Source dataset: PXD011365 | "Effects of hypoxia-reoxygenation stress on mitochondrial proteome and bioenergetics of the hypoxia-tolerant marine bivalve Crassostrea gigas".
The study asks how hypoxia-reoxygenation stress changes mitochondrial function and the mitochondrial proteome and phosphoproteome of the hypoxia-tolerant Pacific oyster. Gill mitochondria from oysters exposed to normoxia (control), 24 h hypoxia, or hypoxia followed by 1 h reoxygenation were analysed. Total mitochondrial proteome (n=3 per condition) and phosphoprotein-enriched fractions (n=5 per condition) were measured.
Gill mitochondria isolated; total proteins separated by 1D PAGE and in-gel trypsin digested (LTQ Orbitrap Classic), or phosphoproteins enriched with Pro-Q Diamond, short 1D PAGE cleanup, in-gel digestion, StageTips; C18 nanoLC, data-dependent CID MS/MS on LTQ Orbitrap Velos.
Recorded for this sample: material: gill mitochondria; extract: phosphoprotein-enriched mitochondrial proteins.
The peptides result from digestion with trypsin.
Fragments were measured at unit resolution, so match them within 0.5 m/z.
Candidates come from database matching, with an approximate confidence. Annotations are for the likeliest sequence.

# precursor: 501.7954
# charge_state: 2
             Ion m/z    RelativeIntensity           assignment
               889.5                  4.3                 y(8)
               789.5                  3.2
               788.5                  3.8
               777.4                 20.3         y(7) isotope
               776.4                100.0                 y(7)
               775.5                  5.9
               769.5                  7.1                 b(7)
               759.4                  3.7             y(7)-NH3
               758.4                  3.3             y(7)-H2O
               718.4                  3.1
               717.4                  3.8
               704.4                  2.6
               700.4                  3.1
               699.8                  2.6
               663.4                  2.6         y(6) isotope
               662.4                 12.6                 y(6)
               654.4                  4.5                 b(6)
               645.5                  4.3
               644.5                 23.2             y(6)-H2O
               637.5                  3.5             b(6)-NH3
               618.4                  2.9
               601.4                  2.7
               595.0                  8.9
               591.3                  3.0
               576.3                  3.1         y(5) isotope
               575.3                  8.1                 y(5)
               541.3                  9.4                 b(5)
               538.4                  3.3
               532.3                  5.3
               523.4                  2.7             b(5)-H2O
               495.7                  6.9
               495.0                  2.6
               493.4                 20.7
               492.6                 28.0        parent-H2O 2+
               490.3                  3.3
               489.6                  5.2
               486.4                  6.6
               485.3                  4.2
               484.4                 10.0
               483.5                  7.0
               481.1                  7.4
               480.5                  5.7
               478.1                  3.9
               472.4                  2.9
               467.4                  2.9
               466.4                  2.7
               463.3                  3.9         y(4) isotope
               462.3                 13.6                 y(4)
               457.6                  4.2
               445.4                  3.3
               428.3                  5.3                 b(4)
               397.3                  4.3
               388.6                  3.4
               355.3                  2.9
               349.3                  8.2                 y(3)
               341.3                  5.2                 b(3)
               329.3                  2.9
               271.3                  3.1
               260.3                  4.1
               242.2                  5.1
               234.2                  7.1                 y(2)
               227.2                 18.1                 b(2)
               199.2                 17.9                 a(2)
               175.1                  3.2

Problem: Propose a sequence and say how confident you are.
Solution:
1. LLNSLLDSK | 0.99

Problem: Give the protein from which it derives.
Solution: Small ribosomal subunit protein uS10m (A0A8W8I2Z4), residues 232 to 240; it is shared, with other genes numbering 1.

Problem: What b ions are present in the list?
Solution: b2, b3, b4, b5, b6 and b7.

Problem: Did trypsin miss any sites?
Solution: Missed sites: 0.